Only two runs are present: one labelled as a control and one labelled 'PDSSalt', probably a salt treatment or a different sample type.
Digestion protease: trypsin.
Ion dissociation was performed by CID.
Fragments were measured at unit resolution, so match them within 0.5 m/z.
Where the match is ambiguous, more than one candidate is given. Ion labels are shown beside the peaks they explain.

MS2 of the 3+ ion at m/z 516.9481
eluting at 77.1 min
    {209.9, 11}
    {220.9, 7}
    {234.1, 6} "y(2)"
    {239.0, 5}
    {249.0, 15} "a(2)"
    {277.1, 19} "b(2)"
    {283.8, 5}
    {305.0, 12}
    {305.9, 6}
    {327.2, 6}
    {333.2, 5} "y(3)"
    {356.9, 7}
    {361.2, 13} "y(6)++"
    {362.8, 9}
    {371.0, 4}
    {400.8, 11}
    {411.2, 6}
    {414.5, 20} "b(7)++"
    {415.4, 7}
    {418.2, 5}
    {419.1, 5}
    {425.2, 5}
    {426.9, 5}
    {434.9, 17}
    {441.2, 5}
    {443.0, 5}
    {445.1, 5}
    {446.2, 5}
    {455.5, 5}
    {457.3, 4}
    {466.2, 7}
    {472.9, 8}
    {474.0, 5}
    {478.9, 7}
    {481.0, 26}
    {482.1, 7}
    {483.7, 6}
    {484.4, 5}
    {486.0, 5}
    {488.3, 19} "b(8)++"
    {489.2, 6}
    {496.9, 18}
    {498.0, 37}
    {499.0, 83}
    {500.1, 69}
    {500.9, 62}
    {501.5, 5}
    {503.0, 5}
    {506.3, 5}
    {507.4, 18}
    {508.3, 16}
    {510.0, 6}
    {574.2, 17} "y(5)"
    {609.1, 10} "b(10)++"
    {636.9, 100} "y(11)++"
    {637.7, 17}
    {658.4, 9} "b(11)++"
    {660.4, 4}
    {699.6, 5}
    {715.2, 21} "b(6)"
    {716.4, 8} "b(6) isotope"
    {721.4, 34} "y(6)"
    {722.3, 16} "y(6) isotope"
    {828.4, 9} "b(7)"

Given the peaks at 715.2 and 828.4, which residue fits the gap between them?
A gap of 113.2 fits leucine or isoleucine (L/I), residue mass 113.1.

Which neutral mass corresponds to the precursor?
M = (m/z − 1.00728) × 3 = 1547.822 Da.

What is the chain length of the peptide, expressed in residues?
Length: 13 residues.

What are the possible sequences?
YLPEDPLFQLVSK
Match confidence: 0.99

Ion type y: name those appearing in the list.
y2, y3, y5, y6 and y11.

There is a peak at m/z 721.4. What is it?
The peak at m/z 721.4 is assigned to y(6), which represents the last 6 residues (FQLVSK), charge 1+.

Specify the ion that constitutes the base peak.
m/z: 636.9 | Ion: y(11)++ | Description: the last 11 residues (PEDPLFQLVSK), charge 2+

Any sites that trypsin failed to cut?
No site was missed.